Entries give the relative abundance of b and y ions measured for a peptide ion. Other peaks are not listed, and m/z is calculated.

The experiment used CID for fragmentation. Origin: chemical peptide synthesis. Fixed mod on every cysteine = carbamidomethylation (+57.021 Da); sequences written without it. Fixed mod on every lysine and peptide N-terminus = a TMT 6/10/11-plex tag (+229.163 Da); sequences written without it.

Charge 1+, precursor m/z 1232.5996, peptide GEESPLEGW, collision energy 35
416.234 90 b2
545.277 240 b3
601.298 40 y5
632.309 360 b4
688.330 20 y6
729.362 40 b5
842.446 270 b6
971.488 999 b7
1028.510 420 b8

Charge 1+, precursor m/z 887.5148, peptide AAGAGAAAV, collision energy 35
301.207 50 b1
372.244 110 b2
429.266 190 b3
500.303 190 b4
557.324 230 b5
587.315 30 y8
628.362 589 b6
699.399 839 b7
770.436 999 b8

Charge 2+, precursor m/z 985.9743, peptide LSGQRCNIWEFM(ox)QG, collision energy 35
672.856 285 b9^2+
737.377 856 b10^2+
810.911 999 b11^2+
884.429 714 b12^2+
948.458 714 b13^2+
1045.541 143 b7
1158.625 571 b8
1344.704 428 b9
1473.747 428 b10
1620.815 143 b11

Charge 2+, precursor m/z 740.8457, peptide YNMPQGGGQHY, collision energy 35
319.140 220 y2
393.234 60 b1
422.191 10 y8^2+
447.199 20 y3
487.711 10 y9^2+
504.220 40 y4
507.276 150 b2
561.242 60 y5
618.263 190 y6
638.317 480 b3
650.309 999 b10^2+
843.374 310 y8
863.428 310 b5
920.450 130 b6
974.415 60 y9
977.471 120 b7
1034.493 170 b8
1088.458 60 y10
1162.551 889 b9